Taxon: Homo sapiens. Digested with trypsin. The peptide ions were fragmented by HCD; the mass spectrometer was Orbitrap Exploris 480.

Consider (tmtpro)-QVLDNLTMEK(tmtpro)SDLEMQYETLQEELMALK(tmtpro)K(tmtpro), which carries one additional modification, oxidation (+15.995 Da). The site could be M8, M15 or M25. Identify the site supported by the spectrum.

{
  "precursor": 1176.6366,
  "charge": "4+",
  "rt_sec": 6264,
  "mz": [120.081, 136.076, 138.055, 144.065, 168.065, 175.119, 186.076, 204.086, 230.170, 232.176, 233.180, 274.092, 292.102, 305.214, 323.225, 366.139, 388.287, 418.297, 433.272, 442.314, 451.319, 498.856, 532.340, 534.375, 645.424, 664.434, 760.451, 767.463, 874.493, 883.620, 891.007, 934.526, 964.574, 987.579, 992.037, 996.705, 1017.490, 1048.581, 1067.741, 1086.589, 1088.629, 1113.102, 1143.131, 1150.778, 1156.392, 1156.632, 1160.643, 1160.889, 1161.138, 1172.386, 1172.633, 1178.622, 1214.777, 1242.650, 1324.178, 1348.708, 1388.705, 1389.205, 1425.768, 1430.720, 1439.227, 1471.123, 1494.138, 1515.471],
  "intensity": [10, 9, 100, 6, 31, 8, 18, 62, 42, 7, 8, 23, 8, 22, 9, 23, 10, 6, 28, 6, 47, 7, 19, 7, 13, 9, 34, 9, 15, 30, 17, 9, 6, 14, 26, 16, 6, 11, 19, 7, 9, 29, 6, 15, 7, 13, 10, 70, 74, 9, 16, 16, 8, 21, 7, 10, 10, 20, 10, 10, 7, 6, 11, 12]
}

It is M25, and not M15, that fits b15 2+ at 1178.622, b16 2+ at 1242.650 and b18 2+ at 1388.705. M25, not M8, is consistent with b12 2+ at 992.037, b14 2+ at 1113.102 and b16 2+ at 1242.650. site: M25 | peptide: (tmtpro)-QVLDNLTMEK(tmtpro)SDLEMQYETLQEELM(ox)ALK(tmtpro)K(tmtpro).

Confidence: very high
Identified fragments:
y1 451.319
b4 760.451
y2 883.620
b14 2+ 1113.102
b1 433.272
b12 2+ 992.037
intact tag 305.214
b16 2+ 1242.650
b18 2+ iso1 1389.205
y4 1067.741
b2 532.340
b10 2+ 891.007
b15 2+ 1178.622
precursor-NH3 4+ iso1 1172.633
y3 996.705
y5-CH4SO 1150.778
b5 874.493
b6 987.579
b3 645.424
b13 2+ 1048.581
b18 2+ 1388.705
b19-NH3 2+ 1430.720
precursor-CH4SO 4+ 1160.643
b9 1348.708
b7 1088.629
b11 2+ 934.526
precursor-NH3 4+ 1172.386
Imm-Y 136.076
y6 2+ 664.434
y5 1214.777
y4 2+ 534.375
y3 2+ 498.856
b17 2+ 1324.178
b19 2+ 1439.227
y2 2+ 442.314
y11 2+ 964.574